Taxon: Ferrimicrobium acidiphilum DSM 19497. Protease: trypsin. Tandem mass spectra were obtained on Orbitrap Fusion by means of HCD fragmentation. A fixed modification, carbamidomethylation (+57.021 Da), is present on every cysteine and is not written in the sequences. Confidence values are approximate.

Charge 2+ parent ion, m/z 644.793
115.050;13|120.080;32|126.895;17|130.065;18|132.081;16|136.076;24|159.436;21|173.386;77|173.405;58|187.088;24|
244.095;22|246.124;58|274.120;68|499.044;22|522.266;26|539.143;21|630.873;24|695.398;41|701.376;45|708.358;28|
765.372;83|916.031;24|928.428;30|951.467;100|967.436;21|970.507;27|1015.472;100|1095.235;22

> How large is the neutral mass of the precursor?
That works out to 1287.571 Da: (m/z − 1.00728) × 2.

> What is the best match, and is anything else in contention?
SWSYGWSM(ox)LR 99%

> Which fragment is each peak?
522.266 → y(4)
708.358 → y(5)
765.372 → y(6)
928.428 → y(7)
1015.472 → y(8)
274.120 → b(2)
701.376 → y(6)-CH4SO
951.467 → y(8)-CH4SO
246.124 → a(2)
136.076 → imm(Y)

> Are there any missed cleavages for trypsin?
The peptide contains none.

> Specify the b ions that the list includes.
b2.

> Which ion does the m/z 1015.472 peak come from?
m/z 1015.472 is due to y(8), that is, the last 8 residues (SYGWSMLR), charge 1+.

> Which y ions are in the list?
y4, y5, y6, y7 and y8.